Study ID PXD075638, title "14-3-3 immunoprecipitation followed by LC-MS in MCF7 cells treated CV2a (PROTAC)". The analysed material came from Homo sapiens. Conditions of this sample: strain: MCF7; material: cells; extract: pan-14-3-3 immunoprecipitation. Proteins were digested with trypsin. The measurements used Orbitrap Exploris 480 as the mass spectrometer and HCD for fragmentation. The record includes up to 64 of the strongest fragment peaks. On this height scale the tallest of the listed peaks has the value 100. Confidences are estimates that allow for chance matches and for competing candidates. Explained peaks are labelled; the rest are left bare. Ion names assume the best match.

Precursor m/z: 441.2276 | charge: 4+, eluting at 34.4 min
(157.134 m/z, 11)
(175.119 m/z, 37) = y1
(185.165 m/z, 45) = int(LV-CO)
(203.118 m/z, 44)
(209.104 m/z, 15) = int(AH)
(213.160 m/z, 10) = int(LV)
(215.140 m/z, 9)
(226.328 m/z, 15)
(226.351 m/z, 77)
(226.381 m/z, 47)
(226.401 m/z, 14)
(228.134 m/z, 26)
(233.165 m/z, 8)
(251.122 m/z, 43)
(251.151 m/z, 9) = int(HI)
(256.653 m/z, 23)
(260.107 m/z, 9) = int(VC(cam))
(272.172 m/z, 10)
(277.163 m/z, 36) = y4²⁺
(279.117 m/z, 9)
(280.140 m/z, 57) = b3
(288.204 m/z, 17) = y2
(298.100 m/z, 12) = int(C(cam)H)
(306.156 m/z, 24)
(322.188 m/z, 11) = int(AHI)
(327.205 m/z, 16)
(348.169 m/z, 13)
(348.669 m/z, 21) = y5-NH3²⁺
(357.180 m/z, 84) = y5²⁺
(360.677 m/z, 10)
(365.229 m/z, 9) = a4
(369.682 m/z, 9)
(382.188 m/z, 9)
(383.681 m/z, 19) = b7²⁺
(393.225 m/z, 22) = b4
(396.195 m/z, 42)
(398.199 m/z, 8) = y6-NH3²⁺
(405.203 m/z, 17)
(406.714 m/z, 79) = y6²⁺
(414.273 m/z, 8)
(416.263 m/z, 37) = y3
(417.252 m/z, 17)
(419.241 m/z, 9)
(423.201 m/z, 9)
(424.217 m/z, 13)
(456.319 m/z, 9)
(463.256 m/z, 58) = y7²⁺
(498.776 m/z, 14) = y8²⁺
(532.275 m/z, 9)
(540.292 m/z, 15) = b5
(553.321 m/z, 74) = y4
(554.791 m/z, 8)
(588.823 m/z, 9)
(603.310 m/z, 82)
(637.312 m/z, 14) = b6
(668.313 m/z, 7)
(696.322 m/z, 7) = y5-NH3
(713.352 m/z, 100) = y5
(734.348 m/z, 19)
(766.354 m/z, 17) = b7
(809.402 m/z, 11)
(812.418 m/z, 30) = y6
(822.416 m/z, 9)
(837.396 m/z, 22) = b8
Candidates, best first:
  AAHIFN(-nh3)EALVC(cam)HQIR | 0.75
Neutral mass: 1760.881 Da